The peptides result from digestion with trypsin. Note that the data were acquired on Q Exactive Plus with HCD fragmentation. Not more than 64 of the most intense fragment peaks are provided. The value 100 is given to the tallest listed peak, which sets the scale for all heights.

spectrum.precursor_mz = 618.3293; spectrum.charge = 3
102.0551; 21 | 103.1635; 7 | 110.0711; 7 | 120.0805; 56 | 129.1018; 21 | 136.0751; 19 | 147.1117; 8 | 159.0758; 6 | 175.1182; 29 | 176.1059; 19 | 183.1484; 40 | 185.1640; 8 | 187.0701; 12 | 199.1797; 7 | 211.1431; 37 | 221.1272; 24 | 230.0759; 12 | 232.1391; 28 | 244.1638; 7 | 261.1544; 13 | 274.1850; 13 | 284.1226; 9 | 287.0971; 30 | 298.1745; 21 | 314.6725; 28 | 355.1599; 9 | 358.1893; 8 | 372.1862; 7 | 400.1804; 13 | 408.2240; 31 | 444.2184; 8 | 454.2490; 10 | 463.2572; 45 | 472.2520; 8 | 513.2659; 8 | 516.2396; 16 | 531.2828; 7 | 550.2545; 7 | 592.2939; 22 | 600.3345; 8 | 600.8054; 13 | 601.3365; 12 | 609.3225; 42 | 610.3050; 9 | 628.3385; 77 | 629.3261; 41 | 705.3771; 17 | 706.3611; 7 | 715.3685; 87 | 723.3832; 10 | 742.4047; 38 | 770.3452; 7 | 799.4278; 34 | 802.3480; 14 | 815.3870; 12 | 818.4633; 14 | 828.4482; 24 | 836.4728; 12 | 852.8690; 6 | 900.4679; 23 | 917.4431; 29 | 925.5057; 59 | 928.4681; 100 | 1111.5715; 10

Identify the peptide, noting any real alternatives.
1) TREEIIGEPLSPQEVR: 0.99

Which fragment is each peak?
imm(E)	102.06
internal-GE-28	159.08
y1	175.12
internal-PL-28	183.15
internal-GE	187.07
internal-PL	211.14
y2	274.19
internal-GEP	284.12
internal-PLS	298.17
y5^2	314.67
internal-PQE	355.16
y6^2	358.19
y8-18^2	454.25
y8^2	463.26
b9^2	513.27
b4	516.24
y4	531.28
y5	628.34
b5	629.33
y6	715.37
b6	742.40
b7	799.43
y7	828.45
y8	925.51
b8	928.47
y10	1111.57